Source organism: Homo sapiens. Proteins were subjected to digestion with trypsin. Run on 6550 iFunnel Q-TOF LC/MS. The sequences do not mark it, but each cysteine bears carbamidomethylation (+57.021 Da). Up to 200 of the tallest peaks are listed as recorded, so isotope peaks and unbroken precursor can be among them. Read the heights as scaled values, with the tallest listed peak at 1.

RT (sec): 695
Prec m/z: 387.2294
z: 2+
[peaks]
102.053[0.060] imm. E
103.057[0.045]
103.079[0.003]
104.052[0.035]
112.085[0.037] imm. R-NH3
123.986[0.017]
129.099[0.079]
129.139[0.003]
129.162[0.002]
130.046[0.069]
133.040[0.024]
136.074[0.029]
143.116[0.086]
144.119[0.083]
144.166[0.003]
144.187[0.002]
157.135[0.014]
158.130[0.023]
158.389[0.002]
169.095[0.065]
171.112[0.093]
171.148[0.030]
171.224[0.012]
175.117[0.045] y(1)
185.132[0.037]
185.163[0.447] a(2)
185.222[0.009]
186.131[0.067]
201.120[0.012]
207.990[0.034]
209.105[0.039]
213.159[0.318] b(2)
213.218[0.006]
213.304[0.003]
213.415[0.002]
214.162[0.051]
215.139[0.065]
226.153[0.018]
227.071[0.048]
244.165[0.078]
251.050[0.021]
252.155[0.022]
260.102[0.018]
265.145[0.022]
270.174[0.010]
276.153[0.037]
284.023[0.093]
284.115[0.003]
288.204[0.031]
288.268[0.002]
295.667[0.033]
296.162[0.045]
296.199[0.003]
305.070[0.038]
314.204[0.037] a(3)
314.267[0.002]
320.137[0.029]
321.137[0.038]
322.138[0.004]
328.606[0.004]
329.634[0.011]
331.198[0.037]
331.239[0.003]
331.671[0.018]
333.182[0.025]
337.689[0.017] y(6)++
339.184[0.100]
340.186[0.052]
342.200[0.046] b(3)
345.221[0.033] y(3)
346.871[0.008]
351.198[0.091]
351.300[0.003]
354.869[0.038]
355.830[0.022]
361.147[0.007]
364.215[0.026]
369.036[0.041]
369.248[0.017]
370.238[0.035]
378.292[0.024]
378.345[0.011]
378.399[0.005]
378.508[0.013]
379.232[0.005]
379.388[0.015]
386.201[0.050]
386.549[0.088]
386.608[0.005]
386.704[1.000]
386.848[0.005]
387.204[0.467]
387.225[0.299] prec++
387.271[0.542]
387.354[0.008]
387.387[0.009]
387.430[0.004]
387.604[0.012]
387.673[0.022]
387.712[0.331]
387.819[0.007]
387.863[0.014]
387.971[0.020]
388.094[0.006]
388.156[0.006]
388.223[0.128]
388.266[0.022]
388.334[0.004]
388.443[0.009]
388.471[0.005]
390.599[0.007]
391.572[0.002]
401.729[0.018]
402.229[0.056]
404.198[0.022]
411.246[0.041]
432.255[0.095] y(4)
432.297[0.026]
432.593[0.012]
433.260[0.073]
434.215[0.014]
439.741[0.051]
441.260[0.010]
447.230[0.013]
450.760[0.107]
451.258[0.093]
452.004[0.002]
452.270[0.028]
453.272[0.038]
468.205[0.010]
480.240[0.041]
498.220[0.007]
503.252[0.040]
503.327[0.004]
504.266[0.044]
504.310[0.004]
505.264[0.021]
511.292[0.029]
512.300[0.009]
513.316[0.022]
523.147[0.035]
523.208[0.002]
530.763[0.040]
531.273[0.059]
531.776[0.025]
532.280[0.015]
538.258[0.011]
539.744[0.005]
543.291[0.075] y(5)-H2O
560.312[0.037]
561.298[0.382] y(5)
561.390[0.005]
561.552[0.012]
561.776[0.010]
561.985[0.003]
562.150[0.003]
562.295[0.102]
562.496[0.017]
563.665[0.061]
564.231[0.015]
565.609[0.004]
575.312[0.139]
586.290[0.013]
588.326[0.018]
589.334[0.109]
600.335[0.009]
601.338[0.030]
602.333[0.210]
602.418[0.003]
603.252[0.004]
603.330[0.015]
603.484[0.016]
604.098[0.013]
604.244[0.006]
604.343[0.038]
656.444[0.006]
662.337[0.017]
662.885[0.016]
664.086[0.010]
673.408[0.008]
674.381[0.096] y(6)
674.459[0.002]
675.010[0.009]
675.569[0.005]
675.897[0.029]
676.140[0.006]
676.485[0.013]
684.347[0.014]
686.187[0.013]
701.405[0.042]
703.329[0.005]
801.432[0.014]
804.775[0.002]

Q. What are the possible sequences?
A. VLESVAR (confidence 90%)

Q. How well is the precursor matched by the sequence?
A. With a calculated m/z of 387.2294, the error comes to -0.1 ppm.